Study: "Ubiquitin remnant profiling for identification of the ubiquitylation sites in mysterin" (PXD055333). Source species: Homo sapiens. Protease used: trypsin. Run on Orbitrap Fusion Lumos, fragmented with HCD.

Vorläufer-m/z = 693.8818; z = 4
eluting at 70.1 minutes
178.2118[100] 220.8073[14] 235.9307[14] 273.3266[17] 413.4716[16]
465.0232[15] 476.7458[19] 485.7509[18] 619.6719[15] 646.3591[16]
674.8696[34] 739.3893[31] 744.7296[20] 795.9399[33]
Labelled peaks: {"674.8696": "y13^2", "795.9399": "y15^2", "739.3893": "y14^2", "476.7458": "b9-H2O^2", "485.7509": "b9^2", "646.3591": "y12^2"}
Proposed peptides:
1. NSDRTPLVSVLLEGPPHSGKTALAAK(gg) (confidence 30%)
2. NSDRTPLVSVLLEGPPHSGK(gg)TALAAK (confidence 30%)
3. anything else (confidence 40%)
Neutral mass: 2771.498 Da